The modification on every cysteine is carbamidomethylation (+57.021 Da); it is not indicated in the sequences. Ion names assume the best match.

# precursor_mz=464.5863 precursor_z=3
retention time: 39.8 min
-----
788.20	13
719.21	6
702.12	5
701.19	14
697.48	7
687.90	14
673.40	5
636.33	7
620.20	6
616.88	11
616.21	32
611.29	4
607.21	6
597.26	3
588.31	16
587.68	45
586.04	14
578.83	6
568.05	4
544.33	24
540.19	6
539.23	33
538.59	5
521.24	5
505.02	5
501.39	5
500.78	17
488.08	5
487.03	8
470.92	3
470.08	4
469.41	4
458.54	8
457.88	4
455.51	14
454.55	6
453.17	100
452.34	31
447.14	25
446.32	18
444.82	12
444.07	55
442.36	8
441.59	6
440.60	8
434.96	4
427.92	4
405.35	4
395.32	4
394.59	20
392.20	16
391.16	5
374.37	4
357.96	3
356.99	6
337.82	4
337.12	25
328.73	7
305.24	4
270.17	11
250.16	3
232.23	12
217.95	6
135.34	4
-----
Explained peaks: y4 at 442.36, y5 +P at 539.23, y5++ at 270.17, y6 +K(+6.02) at 673.40, y6++ at 337.12, y7++ +D at 394.59, y8++ +V at 444.07, y9++ +L at 500.78, y10++ +S at 544.33, y11++ +S at 587.68, y12++ +G at 616.21, b2 +CG at 217.95, b4 +SS at 392.20, b7 +LVD at 719.21, b7-H2O at 701.19, p-H2O+++ at 458.54, y5 iso1 at 540.19, b7-H2O iso1 at 702.12
Interpretation: CGSSLVDK(+6.02)PFAAK(+6.02)
P(correct): 0.99
Close rivals: none
Mods: a heavy SILAC label on K8 and a heavy SILAC label on K13
Mass error: +3.8 ppm
Intensity explained: 43%
Protein match: Four and a half LIM domains protein 2 (Fhl2, O70433)
Protein positions: 71-83
Neutral mass: 1390.737 Da
Residues whose order the peaks leave open: F10-K13

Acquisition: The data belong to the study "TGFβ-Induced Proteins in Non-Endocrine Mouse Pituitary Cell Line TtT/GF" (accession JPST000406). Source species: Mus musculus. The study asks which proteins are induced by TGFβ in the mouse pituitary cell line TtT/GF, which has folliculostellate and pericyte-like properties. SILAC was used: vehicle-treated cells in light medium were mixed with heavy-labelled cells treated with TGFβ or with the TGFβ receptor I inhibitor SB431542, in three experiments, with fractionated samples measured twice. Sample details: strain: TtT/GF; material: cultured cells; silac mix: vehicle (light) and SB431542 TGFβ receptor I inhibitor (heavy); fraction: fraction 20. Proteins were digested with trypsin. Acquired on LTQ Orbitrap. Fragment tolerance: 0.5 m/z.